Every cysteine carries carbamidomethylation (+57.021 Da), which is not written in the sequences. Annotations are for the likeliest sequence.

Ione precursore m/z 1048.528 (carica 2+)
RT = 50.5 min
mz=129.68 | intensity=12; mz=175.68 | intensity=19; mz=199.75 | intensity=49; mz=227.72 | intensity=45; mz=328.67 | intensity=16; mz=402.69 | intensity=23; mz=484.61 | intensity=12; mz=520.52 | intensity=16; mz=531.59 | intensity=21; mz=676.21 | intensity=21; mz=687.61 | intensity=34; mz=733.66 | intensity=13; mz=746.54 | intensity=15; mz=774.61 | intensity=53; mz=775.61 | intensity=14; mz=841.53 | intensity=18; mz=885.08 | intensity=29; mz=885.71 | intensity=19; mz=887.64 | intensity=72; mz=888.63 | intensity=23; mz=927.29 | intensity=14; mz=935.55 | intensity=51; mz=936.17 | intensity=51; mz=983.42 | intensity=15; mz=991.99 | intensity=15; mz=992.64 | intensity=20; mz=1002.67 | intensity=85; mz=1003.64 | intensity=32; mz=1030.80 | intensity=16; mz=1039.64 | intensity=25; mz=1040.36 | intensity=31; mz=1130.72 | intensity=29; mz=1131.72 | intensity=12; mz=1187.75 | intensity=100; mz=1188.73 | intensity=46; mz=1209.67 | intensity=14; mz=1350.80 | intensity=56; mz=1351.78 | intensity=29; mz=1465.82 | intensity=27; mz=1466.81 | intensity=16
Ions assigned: 1187.75 = y11 | 1002.67 = y9 | 887.64 = y8 | 1350.80 = y12 | 774.61 = y7 | 935.55 = y17^2 | 1188.73 = y11 iso1 | 687.61 = y6 | 1003.64 = y9 iso1 | 1351.78 = y12 iso1 | 1130.72 = y10 | 885.08 = y16^2 | 1465.82 = y13 | 1039.64 = p-H2O^2 | 888.63 = y8 iso1 | 676.21 = y12^2 | 531.59 = y4 | 841.53 = y15^2 | 746.54 = b7 | 991.99 = y18^2 | 775.61 = y7 iso1 | 1209.67 = b11 | 733.66 = y13^2 | 1131.72 = y10 iso1
Rank 1: LLTSSEDYGKDLSGVENLR [0.99]
Modified residues: none
Formula: C89H146N24O34
Cleavages seen: 13 of 18
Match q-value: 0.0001
Protein's organism: Exaiptasia diaphana
Stretches of unproven order: S5-E6, G14-V15, E16-R19

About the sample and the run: The origin of the sample is Exaiptasia diaphana. Digestion protease: trypsin. Note that the data were acquired on Orbitrap Fusion Lumos with HCD fragmentation. Low-resolution MS/MS; allow 0.5 m/z on fragment masses.